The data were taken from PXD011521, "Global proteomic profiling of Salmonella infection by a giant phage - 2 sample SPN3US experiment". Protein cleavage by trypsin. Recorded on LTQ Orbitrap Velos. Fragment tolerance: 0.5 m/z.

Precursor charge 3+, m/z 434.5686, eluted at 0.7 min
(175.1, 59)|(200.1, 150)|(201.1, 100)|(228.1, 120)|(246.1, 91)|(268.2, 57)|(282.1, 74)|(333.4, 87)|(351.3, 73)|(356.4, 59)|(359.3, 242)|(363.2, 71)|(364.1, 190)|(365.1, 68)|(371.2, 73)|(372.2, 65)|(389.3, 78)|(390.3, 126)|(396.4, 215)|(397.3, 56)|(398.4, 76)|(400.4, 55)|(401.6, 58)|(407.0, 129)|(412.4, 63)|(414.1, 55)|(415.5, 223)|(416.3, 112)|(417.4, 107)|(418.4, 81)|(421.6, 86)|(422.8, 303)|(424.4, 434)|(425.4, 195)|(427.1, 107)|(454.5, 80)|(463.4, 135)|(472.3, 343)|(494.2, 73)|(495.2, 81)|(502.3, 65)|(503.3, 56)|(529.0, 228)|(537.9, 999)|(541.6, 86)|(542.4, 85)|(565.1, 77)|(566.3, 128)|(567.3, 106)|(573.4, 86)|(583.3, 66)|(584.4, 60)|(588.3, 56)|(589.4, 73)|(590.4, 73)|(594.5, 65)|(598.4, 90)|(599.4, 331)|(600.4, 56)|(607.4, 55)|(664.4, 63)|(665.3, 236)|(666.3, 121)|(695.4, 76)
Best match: NLSHNYTLLAR - confident, 99%
Error: -3.7 ppm
Share of listed intensity explained: 33%
Neutral mass: 1300.684 Da
Order not shown by the fragments: H4-N5
Annotation:
175.1,y1
246.1,y2
359.3,y3
472.3,y4
573.4,y5
494.2,y8++
537.9,y9++
594.5,y10++
228.1,b2
566.3,b5
463.4,b8-H2O++
200.1,a2
529.0,b9++ or y9-H2O++